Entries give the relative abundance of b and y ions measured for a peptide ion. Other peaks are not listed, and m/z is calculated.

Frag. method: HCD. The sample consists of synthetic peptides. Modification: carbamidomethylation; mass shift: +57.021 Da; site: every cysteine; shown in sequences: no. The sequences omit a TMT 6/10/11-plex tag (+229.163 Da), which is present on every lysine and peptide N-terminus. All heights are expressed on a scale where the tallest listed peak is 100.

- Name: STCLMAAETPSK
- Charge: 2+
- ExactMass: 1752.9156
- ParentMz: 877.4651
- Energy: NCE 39
# m/z|Intensity [%]|Ion
317.202|27|b1+
376.276|34|y1+
418.250|18|b2+
463.308|9|y2+
532.286|1|y8++
560.361|100|y3+
578.281|52|b3+
661.408|31|y4+
691.365|49|b4+
790.451|13|y5+
822.405|46|b5+
861.488|19|y6+
893.442|37|b6+
932.525|17|y7+
964.479|22|b7+
1063.566|9|y8+
1093.522|22|b8+
1194.570|10|b9+
1336.680|1|y10+
1437.728|1|y11+
//

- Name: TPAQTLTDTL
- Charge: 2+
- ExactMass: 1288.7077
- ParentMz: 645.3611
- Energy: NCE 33
# m/z|Intensity [%]|Ion
132.102|10|y1+
233.150|52|y2+
331.218|29|b1+
348.177|4|y3+
449.224|4|y4+
499.308|28|b3+
562.308|5|y5+
627.366|86|b4+
728.414|100|b5+
841.498|70|b6+
942.546|29|b7+
1057.573|30|b8+
1158.620|4|b9+
//

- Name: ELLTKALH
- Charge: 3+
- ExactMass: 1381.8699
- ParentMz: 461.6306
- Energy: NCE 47
# m/z|Intensity [%]|Ion
156.077|100|y1+
269.161|5|y2+
359.213|51|b1+
472.297|48|b2+
522.347|25|b5++
557.865|4|b6++
585.381|20|b3+
686.429|9|b4+
//

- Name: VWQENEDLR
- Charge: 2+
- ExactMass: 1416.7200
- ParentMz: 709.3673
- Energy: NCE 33
# m/z|Intensity [%]|Ion
175.119|11|y1+
288.203|100|y2+
329.239|19|b1+
403.230|3|y3+
515.318|6|b2+
643.377|6|b3+
646.315|4|y5+
772.419|5|b4+
775.358|2|y6+
886.462|2|b5+
903.417|2|y7+
1015.505|2|b6+
1089.496|9|y8+
1130.532|27|b7+
1243.616|1|b8+
//

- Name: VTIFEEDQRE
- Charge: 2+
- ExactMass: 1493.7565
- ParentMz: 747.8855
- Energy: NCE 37
# m/z|Intensity [%]|Ion
148.060|2|y1+
304.162|4|y2+
329.239|26|b1+
430.286|31|b2+
432.220|100|y3+
543.370|25|b3+
547.247|9|y4+
674.359|4|b9++
676.290|8|y5+
690.439|16|b4+
805.332|3|y6+
819.481|16|b5+
948.524|7|b6+
952.401|7|y7+
1063.551|29|b7+
1065.485|5|y8+
1166.532|16|y9+
1191.609|2|b8+
//

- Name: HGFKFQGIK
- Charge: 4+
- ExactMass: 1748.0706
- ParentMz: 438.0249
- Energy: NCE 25
# m/z|Intensity [%]|Ion
184.118|4|b1++
212.629|4|b2++
245.184|4|y2++
286.163|11|b3++
310.197|62|b4+++
337.724|2|y4++
359.220|27|b5+++
367.229|7|b1+
376.276|100|y1+
401.906|60|b6+++
411.258|3|y5++
420.913|61|b7+++
424.251|13|b2+
458.608|3|b8+++
464.792|78|b4++
489.360|18|y2+
538.326|51|b5++
546.381|97|y3+
571.319|3|b3+
589.887|10|y6++
602.356|17|b6++
630.866|47|b7++
663.421|2|y7++
674.440|15|y4+
821.508|4|y5+
//

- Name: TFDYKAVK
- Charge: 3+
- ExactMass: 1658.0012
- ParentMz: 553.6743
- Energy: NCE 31
# m/z|Intensity [%]|Ion
331.218|6|b1+
376.276|13|y1+
452.323|5|y4++
475.344|5|y2+
478.286|3|b2+
533.855|100|y5++
546.381|6|y3+
557.321|7|b5++
591.368|6|y6++
592.839|6|b6++
593.313|58|b3+
642.374|8|b7++
664.903|12|y7++
//

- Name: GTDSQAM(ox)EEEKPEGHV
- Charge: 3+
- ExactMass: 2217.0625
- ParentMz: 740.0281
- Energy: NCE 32
# m/z|Intensity [%]|Ion
255.145|25|y2+
312.167|25|y3+
448.264|15|y6++
503.266|30|b3+
512.785|10|y7++
538.262|80|y5+
577.306|10|y8++
590.298|10|b4+
641.827|5|y9++
715.345|5|y10++
718.357|50|b5+
789.394|40|b6+
840.911|100|b11++
858.409|10|y13++
895.520|15|y6+
936.429|10|b7+
953.959|30|b13++
982.470|30|b14++
1024.562|15|y7+
1153.605|5|y8+
1282.648|10|y9+
1323.557|5|b10+
//

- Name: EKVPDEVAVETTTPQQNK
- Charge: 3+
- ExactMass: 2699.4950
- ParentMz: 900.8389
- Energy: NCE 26
# m/z|Intensity [%]|Ion
376.276|6|y1+
408.273|7|b3++
422.248|37|y5++
472.772|10|y6++
490.319|11|y2+
514.313|26|b5++
578.834|7|b6++
618.377|7|y3+
628.369|14|b7++
638.341|2|y9++
663.887|30|b8++
713.421|38|b9++
746.436|5|y4+
777.943|42|b10++
815.539|4|b3+
828.466|27|b11++
843.489|100|y5+
878.990|15|b12++
929.514|20|b13++
944.536|21|y6+
1027.619|2|b5+
1045.584|12|y7+
1146.632|9|y8+
1255.730|3|b7+
1275.674|6|y9+
1326.767|2|b8+
//

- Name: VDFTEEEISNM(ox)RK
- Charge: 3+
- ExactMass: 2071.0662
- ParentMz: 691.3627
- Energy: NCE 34
# m/z|Intensity [%]|Ion
266.692|14|y2++
329.239|46|b1+
376.276|45|y1+
440.747|5|y5++
444.266|100|b2+
497.289|36|y6++
561.811|17|y7++
591.334|23|b3+
626.332|15|y8++
692.382|49|b4+
741.377|7|y10++
814.911|28|y11++
821.424|46|b5+
872.425|20|y12++
880.487|6|y5+
950.467|47|b6+
1079.509|56|b7+
1192.594|8|b8+
//